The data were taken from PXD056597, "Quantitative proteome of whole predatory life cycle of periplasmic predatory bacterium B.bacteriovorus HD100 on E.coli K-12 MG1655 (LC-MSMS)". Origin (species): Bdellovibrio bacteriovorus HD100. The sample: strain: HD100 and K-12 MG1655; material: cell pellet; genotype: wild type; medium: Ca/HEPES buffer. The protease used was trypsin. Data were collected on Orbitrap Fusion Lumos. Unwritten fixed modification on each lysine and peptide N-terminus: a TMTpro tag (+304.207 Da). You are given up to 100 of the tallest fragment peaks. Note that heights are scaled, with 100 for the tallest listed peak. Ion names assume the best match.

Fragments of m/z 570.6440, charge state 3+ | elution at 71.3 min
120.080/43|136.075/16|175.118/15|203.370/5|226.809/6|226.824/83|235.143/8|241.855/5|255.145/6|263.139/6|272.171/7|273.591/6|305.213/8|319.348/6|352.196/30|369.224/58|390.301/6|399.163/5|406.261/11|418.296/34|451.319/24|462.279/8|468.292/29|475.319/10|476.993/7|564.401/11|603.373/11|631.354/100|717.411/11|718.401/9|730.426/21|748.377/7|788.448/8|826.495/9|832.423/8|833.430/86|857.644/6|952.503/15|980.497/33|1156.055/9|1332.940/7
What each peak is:
| m/z | ion |
|---|---|
| 631.354 | y5+ |
| 833.430 | b5+ |
| 369.224 | y3+ |
| 120.080 | imm F |
| 418.296 | b1+ |
| 980.497 | b6+ |
| 352.196 | y3-NH3+ |
| 468.292 | y4+ |
| 730.426 | y6+ |
| 136.075 | imm Y |
| 175.118 | y1+ |
| 952.503 | a6+ |
| 603.373 | b3+ |
| 475.319 | b2+ |
| 718.401 | b4+ |
| 305.213 | cleaved tag |
| 235.143 | int VY-CO |
| 272.171 | y2+ |
| 255.145 | y2-NH3+ |
| 263.139 | int VY |
| 390.301 | a1+ |
Ranking:
* LGQDDFVYVPPR 99%
Elemental formula: C73[13C]7H121N17[15N]2O22
Precursor error: -0.4 ppm
Intensity explained: 69%
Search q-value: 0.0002
Protein: Soluble ligand binding domain-containing protein (Bd3283, Q6MI86)
Position in protein: 138-149
Organism: Bdellovibrio bacteriovorus
Observed mass: 1708.910 Da